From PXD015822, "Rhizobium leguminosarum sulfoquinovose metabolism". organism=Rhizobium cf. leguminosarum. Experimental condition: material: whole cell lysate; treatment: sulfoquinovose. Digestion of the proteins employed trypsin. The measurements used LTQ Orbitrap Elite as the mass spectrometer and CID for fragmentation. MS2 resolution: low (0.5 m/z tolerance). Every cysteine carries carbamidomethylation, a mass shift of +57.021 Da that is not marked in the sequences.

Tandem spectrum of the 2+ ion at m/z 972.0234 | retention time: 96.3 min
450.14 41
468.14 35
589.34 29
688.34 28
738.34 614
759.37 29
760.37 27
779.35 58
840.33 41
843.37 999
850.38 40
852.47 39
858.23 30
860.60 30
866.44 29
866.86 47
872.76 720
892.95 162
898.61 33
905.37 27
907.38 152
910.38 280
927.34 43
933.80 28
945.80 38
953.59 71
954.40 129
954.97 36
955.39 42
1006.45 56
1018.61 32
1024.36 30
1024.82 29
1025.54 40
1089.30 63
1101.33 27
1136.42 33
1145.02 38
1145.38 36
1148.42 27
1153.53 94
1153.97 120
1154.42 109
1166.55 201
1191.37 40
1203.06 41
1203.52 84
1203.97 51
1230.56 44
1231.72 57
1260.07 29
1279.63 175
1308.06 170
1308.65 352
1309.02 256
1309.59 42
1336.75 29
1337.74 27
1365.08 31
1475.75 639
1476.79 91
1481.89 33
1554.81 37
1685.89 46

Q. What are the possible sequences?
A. ASVPIPVICVGNFTVGGAGK
Probability: 99%

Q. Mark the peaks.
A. 589.34 [y7] | 850.38 [y9] | 907.38 [y10] | 1006.45 [y11] | 1166.55 [y12] | 1279.63 [y13] | 1475.75 [y15] | 738.34 [y15²⁺] | 1685.89 [y17] | 843.37 [y17²⁺] | 892.95 [y18²⁺] | 468.14 [b5] | 1554.81 [b15] | 759.37 [b8-H2O] | 1018.61 [b10-H2O] | 1336.75 [b13-H2O] | 1476.79 [y15 M+1]

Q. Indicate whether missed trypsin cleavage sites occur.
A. It has none.

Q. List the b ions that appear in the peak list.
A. b5 and b15.

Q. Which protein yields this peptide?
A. Tetraacyldisaccharide 4'-kinase (lpxK, A0A179BIE5, Rhizobium leguminosarum), residues 41 to 60; number of other genes with the same peptide: 1.

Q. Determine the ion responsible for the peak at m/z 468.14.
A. m/z 468.14, ion b5, the first 5 residues (ASVPI), charge 1+.